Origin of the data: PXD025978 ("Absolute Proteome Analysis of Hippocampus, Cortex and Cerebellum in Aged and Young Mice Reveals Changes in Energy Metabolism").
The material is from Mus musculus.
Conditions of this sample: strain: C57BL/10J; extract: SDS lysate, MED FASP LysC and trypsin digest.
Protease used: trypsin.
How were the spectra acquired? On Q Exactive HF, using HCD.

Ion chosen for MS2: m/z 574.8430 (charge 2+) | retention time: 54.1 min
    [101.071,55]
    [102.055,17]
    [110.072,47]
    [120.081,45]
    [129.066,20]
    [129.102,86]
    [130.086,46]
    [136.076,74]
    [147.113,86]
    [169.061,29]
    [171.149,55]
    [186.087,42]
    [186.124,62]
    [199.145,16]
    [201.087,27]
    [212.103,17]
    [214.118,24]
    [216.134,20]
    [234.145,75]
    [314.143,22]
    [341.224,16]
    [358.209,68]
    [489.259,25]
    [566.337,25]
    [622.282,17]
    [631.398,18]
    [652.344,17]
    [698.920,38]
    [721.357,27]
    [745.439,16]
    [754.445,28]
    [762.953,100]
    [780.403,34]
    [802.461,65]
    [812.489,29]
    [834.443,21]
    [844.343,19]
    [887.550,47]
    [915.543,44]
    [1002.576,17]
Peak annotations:
120.081  imm F
129.102  y_1-H2O
130.086  y_1-NH3
147.113  y_1
216.134  y_2-H2O
234.145  y_2
566.337  precursor-NH3++
631.398  b_5
745.439  b_6
802.461  b_7
887.550  a_8
915.543  b_8
1002.576  b_9
Plausible peptides:
* RTLFINGISK, 99%
Modifications: none; Chemical formula: C52H89N15O14; Theoretical neutral mass: 1147.6713 Da; Precursor mass error: +0.1 ppm; Matched intensity: 38%; Protein: Mechanosensitive cation channel TMEM63B (Tmem63b, Q3TWI9); Order not shown by the fragments: R1-I5